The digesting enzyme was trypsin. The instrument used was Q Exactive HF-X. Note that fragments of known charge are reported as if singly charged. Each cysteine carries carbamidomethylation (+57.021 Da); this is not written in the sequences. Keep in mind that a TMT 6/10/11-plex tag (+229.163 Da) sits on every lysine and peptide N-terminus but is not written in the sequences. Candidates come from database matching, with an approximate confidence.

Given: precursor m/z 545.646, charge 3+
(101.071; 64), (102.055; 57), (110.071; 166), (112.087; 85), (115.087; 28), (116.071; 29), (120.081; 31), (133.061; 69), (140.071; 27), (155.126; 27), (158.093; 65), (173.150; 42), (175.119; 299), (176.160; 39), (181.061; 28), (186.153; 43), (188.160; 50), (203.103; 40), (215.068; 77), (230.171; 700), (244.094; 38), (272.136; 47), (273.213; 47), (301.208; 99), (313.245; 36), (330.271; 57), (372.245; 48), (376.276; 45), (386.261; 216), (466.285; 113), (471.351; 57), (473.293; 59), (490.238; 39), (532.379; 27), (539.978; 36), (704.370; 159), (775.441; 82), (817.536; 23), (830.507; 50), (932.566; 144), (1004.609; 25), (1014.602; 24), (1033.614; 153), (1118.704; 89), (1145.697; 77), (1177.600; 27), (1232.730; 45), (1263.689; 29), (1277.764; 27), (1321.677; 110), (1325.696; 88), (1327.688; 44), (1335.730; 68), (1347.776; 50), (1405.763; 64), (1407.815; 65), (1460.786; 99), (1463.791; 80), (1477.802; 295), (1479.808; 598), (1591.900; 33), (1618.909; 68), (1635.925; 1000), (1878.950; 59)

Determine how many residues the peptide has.
The peptide is 11 residues long.

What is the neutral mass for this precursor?
It is 1633.916 Da, since (m/z − 1.00728) × 3 gives that value.

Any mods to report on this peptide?
No, none to report.

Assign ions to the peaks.
* 112.09 = immonium R-NH3
* 158.09 = y1-NH3
* 175.12 = y1
* 230.17 = cleaved tag
* 272.14 = y2-NH3
* 273.21 = a1
* 301.21 = b1
* 372.25 = b2
* 466.29 = b5(2+)
* 490.24 = y4
* 704.37 = y6
* 1014.60 = b6-H2O
* 1145.70 = b7
* 1232.73 = b8
* 1263.69 = y9

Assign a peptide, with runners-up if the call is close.
AASKDTISNNR
How sure: 0.99
Other candidates: nothing close

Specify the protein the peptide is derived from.
E3 ubiquitin-protein ligase TRIP12 (TRIP12, Q14669), residues 1076 to 1086.

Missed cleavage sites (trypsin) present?
The peptide has 1, after K4.

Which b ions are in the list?
b1, b2, b5, b7 and b8.